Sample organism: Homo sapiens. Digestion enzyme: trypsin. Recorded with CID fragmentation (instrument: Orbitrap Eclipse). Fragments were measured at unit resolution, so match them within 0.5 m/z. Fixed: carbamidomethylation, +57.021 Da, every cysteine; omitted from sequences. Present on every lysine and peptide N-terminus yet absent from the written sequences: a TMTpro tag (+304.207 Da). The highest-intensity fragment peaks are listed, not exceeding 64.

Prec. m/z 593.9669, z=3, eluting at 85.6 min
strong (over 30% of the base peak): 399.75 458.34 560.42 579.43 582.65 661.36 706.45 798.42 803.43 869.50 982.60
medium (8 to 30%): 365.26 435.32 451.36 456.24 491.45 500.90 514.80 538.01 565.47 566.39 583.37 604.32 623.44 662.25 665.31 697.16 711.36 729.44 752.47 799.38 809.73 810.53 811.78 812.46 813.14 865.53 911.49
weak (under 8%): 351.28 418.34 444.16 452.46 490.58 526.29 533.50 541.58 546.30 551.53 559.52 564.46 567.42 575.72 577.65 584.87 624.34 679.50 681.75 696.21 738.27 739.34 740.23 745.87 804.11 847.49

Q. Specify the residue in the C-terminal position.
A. Residue: arginine (R).

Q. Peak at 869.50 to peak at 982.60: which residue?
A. The peaks are 113.10 apart, matching leucine or isoleucine (L/I) with residue mass 113.08.

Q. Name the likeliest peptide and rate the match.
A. {"WTNYIHGWQDR": "secure"}

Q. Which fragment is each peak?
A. {"y(6)²⁺": 399.75, "y(3)": 418.34, "y(7)²⁺": 456.24, "b(1)": 491.45, "y(8)²⁺": 538.01, "b(6)²⁺": 560.42, "a(2)": 564.46, "y(4)": 604.32, "y(5)": 661.36, "y(5) 13C": 662.25, "b(3)": 706.45, "b(9)²⁺": 745.87, "y(6)": 798.42, "y(6) 13C": 799.38, "b(10)²⁺": 803.43, "b(4)": 869.50, "y(7)": 911.49, "b(5)": 982.60}

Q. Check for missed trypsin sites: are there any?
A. Zero missed sites.